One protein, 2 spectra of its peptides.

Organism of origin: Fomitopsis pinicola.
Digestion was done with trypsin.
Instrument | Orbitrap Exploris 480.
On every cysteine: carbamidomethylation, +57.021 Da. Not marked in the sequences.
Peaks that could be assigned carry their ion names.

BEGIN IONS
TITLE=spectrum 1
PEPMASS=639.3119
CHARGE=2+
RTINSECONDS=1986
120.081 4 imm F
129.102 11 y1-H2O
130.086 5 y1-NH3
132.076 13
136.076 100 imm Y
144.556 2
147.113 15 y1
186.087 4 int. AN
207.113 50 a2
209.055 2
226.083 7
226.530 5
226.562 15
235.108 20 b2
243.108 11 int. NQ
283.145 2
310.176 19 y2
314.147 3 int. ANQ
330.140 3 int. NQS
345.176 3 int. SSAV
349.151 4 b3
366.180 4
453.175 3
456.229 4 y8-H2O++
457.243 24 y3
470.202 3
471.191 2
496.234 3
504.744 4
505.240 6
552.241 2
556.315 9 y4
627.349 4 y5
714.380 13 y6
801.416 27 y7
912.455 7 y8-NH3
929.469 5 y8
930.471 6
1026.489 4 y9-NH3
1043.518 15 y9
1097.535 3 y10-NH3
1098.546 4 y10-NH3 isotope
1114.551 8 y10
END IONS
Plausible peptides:
1) YANQSSAVFYK - near certain, 99%

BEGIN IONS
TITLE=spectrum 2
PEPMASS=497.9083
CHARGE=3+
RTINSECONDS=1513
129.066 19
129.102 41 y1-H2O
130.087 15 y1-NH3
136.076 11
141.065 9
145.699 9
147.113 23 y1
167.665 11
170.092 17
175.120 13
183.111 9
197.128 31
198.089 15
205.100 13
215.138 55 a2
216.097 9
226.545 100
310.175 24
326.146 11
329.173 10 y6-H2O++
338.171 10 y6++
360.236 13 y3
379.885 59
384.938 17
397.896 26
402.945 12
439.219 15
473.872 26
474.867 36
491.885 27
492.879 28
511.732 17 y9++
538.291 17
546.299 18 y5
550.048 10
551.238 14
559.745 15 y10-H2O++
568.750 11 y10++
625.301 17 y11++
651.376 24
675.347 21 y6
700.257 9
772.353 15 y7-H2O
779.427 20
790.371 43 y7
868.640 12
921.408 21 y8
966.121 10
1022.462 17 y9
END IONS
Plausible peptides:
1) EILNTMDEGEGRK - near certain, 99%
Probable co-eluting peptide: GGTGAIVEYK, charge 2, m/z 497.76; its peaks: 216.097 b3 | 310.175 y2 | 439.219 y3 | 538.291 y4 | 779.427 y7

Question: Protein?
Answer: NADP-dependent oxidoreductase domain-containing protein (FOMPIDRAFT_1021762, S8G2E3, Fomitopsis schrenkii).

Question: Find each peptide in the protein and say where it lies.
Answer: YANQSSAVFYK (242-252), EILNTMDEGEGRK (253-265).

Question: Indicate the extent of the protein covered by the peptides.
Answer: 24 of its 363 residues (7%).